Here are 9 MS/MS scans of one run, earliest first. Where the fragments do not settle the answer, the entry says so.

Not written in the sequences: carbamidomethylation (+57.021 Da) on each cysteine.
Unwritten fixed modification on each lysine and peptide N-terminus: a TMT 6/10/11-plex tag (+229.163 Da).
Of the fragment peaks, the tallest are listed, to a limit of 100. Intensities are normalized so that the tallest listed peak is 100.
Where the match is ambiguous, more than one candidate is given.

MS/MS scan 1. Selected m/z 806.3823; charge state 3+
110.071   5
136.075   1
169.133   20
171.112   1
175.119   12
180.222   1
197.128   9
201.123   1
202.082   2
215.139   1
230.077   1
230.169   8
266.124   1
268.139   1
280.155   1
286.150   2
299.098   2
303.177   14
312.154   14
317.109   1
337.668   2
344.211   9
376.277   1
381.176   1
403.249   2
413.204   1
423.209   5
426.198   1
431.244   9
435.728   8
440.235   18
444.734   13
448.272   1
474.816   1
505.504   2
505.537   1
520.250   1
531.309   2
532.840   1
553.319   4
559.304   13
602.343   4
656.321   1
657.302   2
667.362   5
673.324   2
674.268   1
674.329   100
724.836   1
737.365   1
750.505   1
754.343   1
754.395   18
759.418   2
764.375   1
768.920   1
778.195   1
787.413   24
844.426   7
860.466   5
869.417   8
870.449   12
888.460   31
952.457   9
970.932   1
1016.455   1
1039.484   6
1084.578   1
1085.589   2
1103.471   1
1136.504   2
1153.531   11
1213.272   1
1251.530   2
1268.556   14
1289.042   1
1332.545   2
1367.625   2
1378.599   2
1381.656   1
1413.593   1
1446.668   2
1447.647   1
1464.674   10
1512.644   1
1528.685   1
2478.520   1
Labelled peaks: 175.119 [y1] | 303.177 [y2] | 440.235 [y3] | 553.319 [y4] | 667.362 [y5] | 754.395 [y6] | 869.417 [y7] | 1016.455 [y8] | 1332.545 [y11] | 1528.685 [y13] | 344.211 [b1] | 431.244 [b2] | 559.304 [b3] | 674.329 [b4] | 787.413 [b5] | 888.460 [b6] | 1084.578 [b8] | 286.150 [y2-NH3] | 423.209 [y3-NH3] | 737.365 [y6-NH3] | 952.457 [y8-CH4SO] | 1039.484 [y9-CH4SO] | 1153.531 [y10-CH4SO] | 1268.556 [y11-CH4SO] | 1367.625 [y12-CH4SO] | 1464.674 [y13-CH4SO] | 656.321 [b4-H2O] | 657.302 [b4-NH3] | 870.449 [b6-H2O] | 403.249 [a2] | 531.309 [a3] | 759.418 [a5] | 860.466 [a6] | 169.133 [int PV-CO] | 197.128 [int PV] | 202.082 [int NS] | 215.139 [int IT] | 230.077 [int DN] | 266.124 [int HQ] | 299.098 [int DNS-H2O] | 312.154 [int PVD] | 317.109 [int DNS] | 413.204 [int TPVD] | 426.198 [int PVDN] | 110.071 [Imm-H] | 230.169 [whole tag] | 1085.589 [b8 13C]
Sequence: NSQDITPVDNSM(ox)DSNIHQR with an M+1 precursor
Certainty: 99%
Formula: C94[13C]4H159N30[15N]O38S | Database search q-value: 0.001 | Measured neutral mass: 2416.125 Da (M+1 peak)

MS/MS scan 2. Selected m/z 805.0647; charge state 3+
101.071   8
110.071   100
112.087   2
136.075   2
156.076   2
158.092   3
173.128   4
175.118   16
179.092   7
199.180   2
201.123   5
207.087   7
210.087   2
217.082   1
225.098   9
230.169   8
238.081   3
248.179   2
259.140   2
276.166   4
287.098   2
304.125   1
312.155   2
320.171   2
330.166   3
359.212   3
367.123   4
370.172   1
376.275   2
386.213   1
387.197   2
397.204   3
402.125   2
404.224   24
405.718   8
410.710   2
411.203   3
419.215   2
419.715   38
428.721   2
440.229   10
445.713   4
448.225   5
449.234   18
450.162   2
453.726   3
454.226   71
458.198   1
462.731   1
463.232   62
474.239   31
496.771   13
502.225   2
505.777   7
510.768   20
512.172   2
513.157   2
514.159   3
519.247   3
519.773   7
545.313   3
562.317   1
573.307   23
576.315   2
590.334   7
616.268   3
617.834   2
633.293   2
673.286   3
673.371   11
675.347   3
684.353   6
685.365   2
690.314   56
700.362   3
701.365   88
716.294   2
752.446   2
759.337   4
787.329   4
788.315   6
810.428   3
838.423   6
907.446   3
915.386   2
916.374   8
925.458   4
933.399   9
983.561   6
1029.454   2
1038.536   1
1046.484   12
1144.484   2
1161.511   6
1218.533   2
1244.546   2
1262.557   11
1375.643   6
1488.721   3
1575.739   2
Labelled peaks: 175.118 [y1] | 276.166 [y2] | 404.224 [y3] | 519.247 [y4] | 633.293 [y5] | 690.314 [y6] | 933.399 [y8] | 1046.484 [y9] | 1161.511 [y10] | 1262.557 [y11] | 1375.643 [y12] | 1488.721 [y13] | 359.212 [b1] | 474.239 [b2] | 573.307 [b3] | 701.365 [b4] | 838.423 [b5] | 419.715 [b5^2+] | 925.458 [b6] | 463.232 [b6^2+] | 1038.536 [b7] | 519.773 [b7^2+] | 576.315 [b8^2+] | 684.353 [b10^2+] | 158.092 [y1-NH3] | 259.140 [y2-NH3] | 386.213 [y3-H2O] | 387.197 [y3-NH3] | 502.225 [y4-NH3] | 616.268 [y5-NH3] | 673.286 [y6-NH3] | 787.329 [y7-H2O] | 788.315 [y7-NH3] | 915.386 [y8-H2O] | 916.374 [y8-NH3] | 458.198 [y8-H2O^2+] | 1029.454 [y9-NH3] | 1144.484 [y10-NH3] | 1244.546 [y11-H2O] | 410.710 [b5-H2O^2+] | 411.203 [b5-NH3^2+] | 907.446 [b6-H2O] | 454.226 [b6-H2O^2+] | 510.768 [b7-H2O^2+] | 617.834 [b9-H2O^2+] | 675.347 [b10-H2O^2+] | 545.313 [a3] | 673.371 [a4] | 810.428 [a5] | 173.128 [int SI-CO] | 201.123 [int SI] | 207.087 [int HS-H2O] | 217.082 [int TD] | 225.098 [int HS] | 287.098 [int N(deam)GN] | 312.155 [int ITD-H2O] | 330.166 [int ITD] | 402.125 [int N(deam)GND] | 101.071 [Imm-Q] | 110.071 [Imm-H] | 112.087 [Imm-R-NH3] | 230.169 [whole tag]
Sequence: EDVQHSIITDLQN(deam)GNDQTR
Certainty: 99%
Formula: C96[13C]4H162N29[15N]O39 | Measured neutral mass: 2412.172 Da

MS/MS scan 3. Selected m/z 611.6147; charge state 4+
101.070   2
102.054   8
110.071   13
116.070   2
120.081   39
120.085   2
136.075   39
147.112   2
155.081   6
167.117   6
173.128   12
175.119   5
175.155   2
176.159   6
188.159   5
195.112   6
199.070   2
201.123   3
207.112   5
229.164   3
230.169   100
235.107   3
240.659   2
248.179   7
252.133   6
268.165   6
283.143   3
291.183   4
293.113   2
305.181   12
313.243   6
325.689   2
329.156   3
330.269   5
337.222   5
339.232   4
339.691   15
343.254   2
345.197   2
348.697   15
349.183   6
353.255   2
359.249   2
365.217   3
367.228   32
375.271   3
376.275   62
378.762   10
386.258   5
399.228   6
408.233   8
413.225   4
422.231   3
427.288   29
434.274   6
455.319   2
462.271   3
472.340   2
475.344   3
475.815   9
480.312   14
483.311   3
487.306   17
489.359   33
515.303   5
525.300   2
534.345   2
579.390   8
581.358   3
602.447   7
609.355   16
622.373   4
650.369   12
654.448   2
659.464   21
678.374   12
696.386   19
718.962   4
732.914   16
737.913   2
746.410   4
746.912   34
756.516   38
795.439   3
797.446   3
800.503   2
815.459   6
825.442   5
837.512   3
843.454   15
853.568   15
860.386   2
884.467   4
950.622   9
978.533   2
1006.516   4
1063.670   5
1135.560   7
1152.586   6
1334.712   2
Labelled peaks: 376.275 [y1] | 489.359 [y2] | 602.447 [y3] | 659.464 [y4] | 756.516 [y5] | 378.762 [y5^2+] | 853.568 [y6] | 427.288 [y6^2+] | 950.622 [y7] | 475.815 [y7^2+] | 654.448 [y8^2+] | 718.962 [y9^2+] | 800.503 [y10^2+] | 367.228 [b1] | 480.312 [b2] | 240.659 [b2^2+] | 609.355 [b3] | 305.181 [b3^2+] | 696.386 [b4] | 348.697 [b4^2+] | 843.454 [b5] | 422.231 [b5^2+] | 1006.516 [b6] | 1135.560 [b7] | 746.912 [b8^2+] | 795.439 [b9^2+] | 359.249 [y1-NH3] | 678.374 [b4-H2O] | 339.691 [b4-H2O^2+] | 825.442 [b5-H2O] | 413.225 [b5-H2O^2+] | 737.913 [b8-H2O^2+] | 339.232 [a1] | 581.358 [a3] | 815.459 [a5] | 155.081 [int PG] | 167.117 [int PP-CO] | 195.112 [int PP] | 207.112 [int SF-CO] | 235.107 [int SF] | 252.133 [int PPG] | 268.165 [int PGL] | 293.113 [int YE] | 365.217 [int PPGL] | 455.319 [int KP] | 462.271 [int PPPGL] | 487.306 [int EK] | 650.369 [int YEK] | 102.054 [Imm-E] | 110.071 [Imm-H] | 120.081 [Imm-F] | 136.075 [Imm-Y] | 230.169 [whole tag]
Sequence: HLESFYEKPPPGLIK with an M+1 precursor
Certainty: 99%
Formula: C108[13C]12H187N22[15N]3O28 | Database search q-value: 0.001 | Measured neutral mass: 2442.430 Da (M+1 peak)

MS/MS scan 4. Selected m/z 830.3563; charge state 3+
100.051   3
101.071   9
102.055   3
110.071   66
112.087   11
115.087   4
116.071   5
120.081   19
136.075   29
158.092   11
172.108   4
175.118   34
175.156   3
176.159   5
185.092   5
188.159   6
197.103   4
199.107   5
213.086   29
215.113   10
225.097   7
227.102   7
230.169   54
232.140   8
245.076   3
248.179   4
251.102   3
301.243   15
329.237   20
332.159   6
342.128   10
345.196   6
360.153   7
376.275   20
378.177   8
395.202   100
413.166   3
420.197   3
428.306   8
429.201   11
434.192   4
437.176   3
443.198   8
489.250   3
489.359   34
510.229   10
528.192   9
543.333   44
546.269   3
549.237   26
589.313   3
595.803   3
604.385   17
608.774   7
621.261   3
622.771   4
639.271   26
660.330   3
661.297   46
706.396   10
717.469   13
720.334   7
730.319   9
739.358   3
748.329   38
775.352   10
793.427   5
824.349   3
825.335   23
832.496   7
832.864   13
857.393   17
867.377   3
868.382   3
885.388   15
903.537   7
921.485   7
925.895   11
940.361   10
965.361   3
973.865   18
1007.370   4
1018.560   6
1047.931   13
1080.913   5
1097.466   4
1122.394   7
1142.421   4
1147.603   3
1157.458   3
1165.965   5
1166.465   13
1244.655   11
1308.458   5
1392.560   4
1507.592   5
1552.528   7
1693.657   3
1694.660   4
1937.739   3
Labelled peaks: 175.118 [y1] | 232.140 [y2] | 395.202 [y3] | 510.229 [y4] | 639.271 [y5] | 825.335 [y7] | 940.361 [y8] | 528.192 [y9^2+] | 1142.421 [y10] | 973.865 [y16^2+] | 1080.913 [y18^2+] | 329.237 [b1] | 428.306 [b2] | 543.333 [b3] | 706.396 [b4] | 793.427 [b5] | 921.485 [b6] | 158.092 [y1-NH3] | 215.113 [y2-NH3] | 378.177 [y3-NH3] | 621.261 [y5-H2O] | 301.243 [a1] | 824.349 [precursor-H2O^3+] | 101.071 [Imm-Q] | 102.055 [Imm-E] | 112.087 [Imm-R-NH3] | 120.081 [Imm-F] | 136.075 [Imm-Y] | 230.169 [whole tag]
Sequence: VVDYSQFQESDDADEDYGR with a sodium ion in place of a proton (+21.982 Da) (unlocalised)
Certainty: 90%
Measured neutral mass: 2488.047 Da

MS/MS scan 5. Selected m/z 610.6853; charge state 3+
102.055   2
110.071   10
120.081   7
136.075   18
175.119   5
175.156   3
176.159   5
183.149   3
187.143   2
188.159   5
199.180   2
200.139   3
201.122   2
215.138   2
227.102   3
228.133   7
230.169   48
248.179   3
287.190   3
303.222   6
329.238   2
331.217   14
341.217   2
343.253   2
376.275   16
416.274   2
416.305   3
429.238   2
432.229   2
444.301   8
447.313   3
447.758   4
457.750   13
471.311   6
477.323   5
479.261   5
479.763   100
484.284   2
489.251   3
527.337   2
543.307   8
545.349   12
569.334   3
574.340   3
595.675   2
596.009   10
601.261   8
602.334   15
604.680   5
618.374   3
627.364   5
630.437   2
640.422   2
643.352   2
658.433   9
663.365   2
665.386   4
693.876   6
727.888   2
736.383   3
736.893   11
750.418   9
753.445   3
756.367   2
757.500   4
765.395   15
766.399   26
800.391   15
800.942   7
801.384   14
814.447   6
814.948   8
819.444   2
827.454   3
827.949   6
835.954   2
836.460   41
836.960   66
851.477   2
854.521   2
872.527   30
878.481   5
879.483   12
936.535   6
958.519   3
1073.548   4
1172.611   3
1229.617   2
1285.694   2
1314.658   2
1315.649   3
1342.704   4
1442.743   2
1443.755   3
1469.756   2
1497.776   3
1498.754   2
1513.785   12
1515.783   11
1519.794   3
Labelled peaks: none
Sequence: no reliable match
Measured neutral mass: 1829.034 Da

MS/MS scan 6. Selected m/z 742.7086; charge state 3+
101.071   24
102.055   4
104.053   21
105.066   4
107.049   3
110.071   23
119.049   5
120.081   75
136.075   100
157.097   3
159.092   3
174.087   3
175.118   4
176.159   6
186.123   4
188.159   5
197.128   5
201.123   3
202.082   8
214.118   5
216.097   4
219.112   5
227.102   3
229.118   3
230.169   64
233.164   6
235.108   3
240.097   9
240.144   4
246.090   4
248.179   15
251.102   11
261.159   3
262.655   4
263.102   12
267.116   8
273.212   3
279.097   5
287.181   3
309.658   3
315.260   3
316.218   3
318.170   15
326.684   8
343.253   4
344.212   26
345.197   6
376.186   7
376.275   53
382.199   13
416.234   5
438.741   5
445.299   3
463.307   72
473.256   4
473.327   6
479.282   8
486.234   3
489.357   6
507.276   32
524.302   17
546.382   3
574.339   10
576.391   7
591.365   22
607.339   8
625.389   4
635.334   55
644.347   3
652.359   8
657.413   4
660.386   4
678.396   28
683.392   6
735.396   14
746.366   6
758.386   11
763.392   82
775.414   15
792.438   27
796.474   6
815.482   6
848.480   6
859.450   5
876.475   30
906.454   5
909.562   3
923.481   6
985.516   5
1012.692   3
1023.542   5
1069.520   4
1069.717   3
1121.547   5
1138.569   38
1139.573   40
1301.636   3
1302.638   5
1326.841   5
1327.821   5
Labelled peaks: 376.275 [y1] | 463.307 [y2] | 591.365 [y3] | 678.396 [y4] | 792.438 [y5] | 923.481 [y6] | 344.212 [b1] | 507.276 [b2] | 635.334 [b3] | 763.392 [b4] | 876.475 [b5] | 1023.542 [b6] | 1138.569 [b7] | 1301.636 [b8] | 445.299 [y2-H2O] | 574.339 [y3-NH3] | 287.181 [y3-H2O^2+] | 660.386 [y4-H2O] | 775.414 [y5-NH3] | 906.454 [y6-NH3] | 1069.520 [y7-NH3] | 746.366 [b4-NH3] | 859.450 [b5-NH3] | 1121.547 [b7-NH3] | 316.218 [a1] | 479.282 [a2] | 607.339 [a3] | 735.396 [a4] | 848.480 [a5] | 174.087 [int NS-CO] | 202.082 [int NS] | 216.097 [int SQ] | 233.164 [int LF-CO] | 235.108 [int FD-CO] | 246.090 [int MN] | 251.102 [int DY-CO] | 261.159 [int LF] | 263.102 [int FD] | 279.097 [int DY] | 376.186 [int LFD] | 101.071 [Imm-Q] | 104.053 [Imm-M] | 120.081 [Imm-F] | 136.075 [Imm-Y] | 230.169 [whole tag] | 1139.573 [b7 13C] | 1302.638 [b8 13C]
Sequence: NYQQLFDYMNSQSK with an M+2 precursor
Certainty: 99%
Formula: C93[13C]8H152N22[15N]2O30S | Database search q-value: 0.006 | Measured neutral mass: 2225.104 Da (M+2 peak)

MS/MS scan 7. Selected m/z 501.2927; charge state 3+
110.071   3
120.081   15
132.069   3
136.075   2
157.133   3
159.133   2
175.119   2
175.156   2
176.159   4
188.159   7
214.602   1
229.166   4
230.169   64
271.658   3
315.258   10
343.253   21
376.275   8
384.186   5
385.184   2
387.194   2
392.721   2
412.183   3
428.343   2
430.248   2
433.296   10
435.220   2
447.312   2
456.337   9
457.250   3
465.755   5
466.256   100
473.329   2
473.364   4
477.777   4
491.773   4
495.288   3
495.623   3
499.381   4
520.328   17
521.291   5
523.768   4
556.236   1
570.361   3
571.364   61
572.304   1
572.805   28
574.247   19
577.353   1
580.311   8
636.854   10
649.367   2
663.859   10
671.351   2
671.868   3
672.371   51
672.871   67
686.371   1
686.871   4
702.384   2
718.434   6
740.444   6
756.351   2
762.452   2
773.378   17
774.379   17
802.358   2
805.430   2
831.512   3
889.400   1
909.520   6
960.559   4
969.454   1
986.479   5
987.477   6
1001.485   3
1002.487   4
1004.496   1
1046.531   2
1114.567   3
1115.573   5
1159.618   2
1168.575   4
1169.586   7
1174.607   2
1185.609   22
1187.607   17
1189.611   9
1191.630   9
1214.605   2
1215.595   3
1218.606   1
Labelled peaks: 376.275 [y1] | 433.296 [y2] | 520.328 [y3] | 671.351 [y4] | 392.721 [y5^2+] | 466.256 [y6^2+] | 1046.531 [y7] | 523.768 [y7^2+] | 1159.618 [y8] | 580.311 [y8^2+] | 343.253 [b1] | 456.337 [b2] | 571.364 [b3] | 718.434 [b4] | 831.512 [b5] | 457.250 [y6-H2O^2+] | 315.258 [a1] | 428.343 [a2] | 495.288 [precursor-H2O^3+] | 412.183 [int FLE(na)] | 120.081 [Imm-F] | 230.169 [whole tag] | 495.623 [precursor-H2O^3+ 13C]
Sequence: LIDFLESGK, carrying a sodium ion in place of a proton (+21.982 Da) at an undetermined site
Certainty: 90%
Measured neutral mass: 1500.856 Da

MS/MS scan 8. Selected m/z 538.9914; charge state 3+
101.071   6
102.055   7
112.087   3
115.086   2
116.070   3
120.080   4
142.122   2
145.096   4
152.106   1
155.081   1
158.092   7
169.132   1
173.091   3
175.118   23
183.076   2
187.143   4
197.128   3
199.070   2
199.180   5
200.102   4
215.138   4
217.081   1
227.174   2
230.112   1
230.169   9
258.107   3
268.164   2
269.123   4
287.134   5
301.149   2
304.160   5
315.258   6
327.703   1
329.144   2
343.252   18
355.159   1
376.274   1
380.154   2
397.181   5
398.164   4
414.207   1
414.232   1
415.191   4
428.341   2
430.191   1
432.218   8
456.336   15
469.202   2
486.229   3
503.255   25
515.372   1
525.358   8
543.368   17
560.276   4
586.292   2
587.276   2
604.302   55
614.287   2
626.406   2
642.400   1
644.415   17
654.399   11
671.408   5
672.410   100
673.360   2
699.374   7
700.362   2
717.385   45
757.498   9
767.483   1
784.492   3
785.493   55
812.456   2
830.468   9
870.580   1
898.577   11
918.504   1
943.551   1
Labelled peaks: 175.118 [y1] | 304.160 [y2] | 432.218 [y3] | 503.255 [y4] | 604.302 [y5] | 717.385 [y6] | 830.468 [y7] | 943.551 [y8] | 343.252 [b1] | 456.336 [b2] | 543.368 [b3] | 672.410 [b4] | 785.493 [b5] | 898.577 [b6] | 158.092 [y1-NH3] | 287.134 [y2-NH3] | 414.207 [y3-H2O] | 415.191 [y3-NH3] | 486.229 [y4-NH3] | 586.292 [y5-H2O] | 587.276 [y5-NH3] | 699.374 [y6-H2O] | 700.362 [y6-NH3] | 812.456 [y7-H2O] | 525.358 [b3-H2O] | 654.399 [b4-H2O] | 767.483 [b5-H2O] | 315.258 [a1] | 428.341 [a2] | 515.372 [a3] | 644.415 [a4] | 757.498 [a5] | 870.580 [a6] | 145.096 [int TA-CO] | 155.081 [int TA-H2O] | 173.091 [int TA] | 187.143 [int LT-CO] | 197.128 [int LT-H2O] | 199.070 [int SE-H2O] | 199.180 [int LI-CO] | 200.102 [int AQ] | 215.138 [int LT] | 217.081 [int SE] | 227.174 [int LI] | 230.112 [int QE-CO] | 258.107 [int QE] | 301.149 [int TAQ] | 329.144 [int AQE] | 414.232 [int LTAQ] | 430.191 [int TAQE] | 101.071 [Imm-Q] | 102.055 [Imm-E] | 112.087 [Imm-R-NH3] | 230.169 [whole tag]
Sequence: IISELILTAQER
Certainty: 99%
Formula: C69[13C]4H128N17[15N]O22 | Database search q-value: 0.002 | Measured neutral mass: 1613.952 Da

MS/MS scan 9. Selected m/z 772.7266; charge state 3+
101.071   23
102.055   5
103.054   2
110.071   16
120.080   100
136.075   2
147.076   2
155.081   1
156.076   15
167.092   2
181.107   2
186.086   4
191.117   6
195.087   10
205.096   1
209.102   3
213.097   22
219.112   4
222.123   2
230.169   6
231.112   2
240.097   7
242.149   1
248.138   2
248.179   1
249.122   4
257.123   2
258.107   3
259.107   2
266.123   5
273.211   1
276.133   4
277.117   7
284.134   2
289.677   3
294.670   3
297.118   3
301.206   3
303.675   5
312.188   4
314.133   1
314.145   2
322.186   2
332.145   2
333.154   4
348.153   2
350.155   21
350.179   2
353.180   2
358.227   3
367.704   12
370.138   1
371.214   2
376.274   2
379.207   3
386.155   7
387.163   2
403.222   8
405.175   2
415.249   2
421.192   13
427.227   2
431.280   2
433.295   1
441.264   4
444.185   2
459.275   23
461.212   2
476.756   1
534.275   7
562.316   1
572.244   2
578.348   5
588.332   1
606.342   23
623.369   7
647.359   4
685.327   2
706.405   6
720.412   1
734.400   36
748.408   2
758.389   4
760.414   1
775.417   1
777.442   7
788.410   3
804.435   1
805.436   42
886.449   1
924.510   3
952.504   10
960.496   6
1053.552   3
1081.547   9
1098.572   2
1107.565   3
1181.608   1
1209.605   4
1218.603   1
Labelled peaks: 156.076 [y1] | 213.097 [y2] | 350.155 [y3] | 421.192 [y4] | 534.275 [y5] | 647.359 [y6] | 775.417 [y7] | 960.496 [y9] | 1107.565 [y10] | 301.206 [b1] | 358.227 [b2] | 459.275 [b3] | 606.342 [b4] | 734.400 [b5] | 805.436 [b6] | 952.504 [b7] | 1081.547 [b8] | 1209.605 [b9] | 195.087 [y2-H2O] | 332.145 [y3-H2O] | 758.389 [y7-NH3] | 886.449 [y8-NH3] | 1218.603 [y11-NH3] | 441.264 [b3-H2O] | 588.332 [b4-H2O] | 788.410 [b6-NH3] | 273.211 [a1] | 431.280 [a3] | 578.348 [a4] | 706.405 [a5] | 777.442 [a6] | 924.510 [a7] | 1053.552 [a8] | 1181.608 [a9] | 181.107 [int AH-CO] | 186.086 [int GQ] | 191.117 [int AF-CO] | 205.096 [int FG] | 209.102 [int AH] | 219.112 [int AF] | 231.112 [int TF-H2O] | 240.097 [int EQ-H2O] | 242.149 [int QL] | 248.138 [int FQ-CO] | 249.122 [int TF] | 257.123 [int QQ] | 258.107 [int EQ] | 259.107 [int FE-H2O] | 266.123 [int AHG] | 276.133 [int FQ] | 277.117 [int FE] | 314.145 [int GQQ] | 322.186 [int LAH] | 333.154 [int QFG] | 348.153 [int AFE] | 379.207 [int LAHG] | 387.163 [int FEQ-H2O] | 405.175 [int FEQ] | 427.227 [int GQQL] | 461.212 [int QFGQ] | 101.071 [Imm-Q] | 102.055 [Imm-E] | 110.071 [Imm-H] | 120.080 [Imm-F] | 230.169 [whole tag]
Sequence: AGTFQAFEQFGQQLLAHGH
Certainty: 99%
Formula: C103[13C]4H155N28[15N]O29 | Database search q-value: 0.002 | Measured neutral mass: 2315.158 Da

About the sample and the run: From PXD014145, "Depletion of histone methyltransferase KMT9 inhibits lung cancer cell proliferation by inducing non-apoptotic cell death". Species sampled: Homo sapiens. The study asks what the histone methyltransferase KMT9 does in lung cancer cells. A549 lung adenocarcinoma cells were transfected with control siRNA or siRNA against KMT9alpha (4 replicates each), and proteomes were compared by TMT multiplexing alongside RNA-Seq and functional assays. Sample conditions: strain: A549; material: cells; time: 3 days after transfection; medium: DMEM with 10% fetal calf serum; mixed conditions: siControl and siKMT9alpha knock-down, 4 replicates each. The digestion used trypsin. For these measurements the instrument was Q Exactive and fragmentation was done by HCD.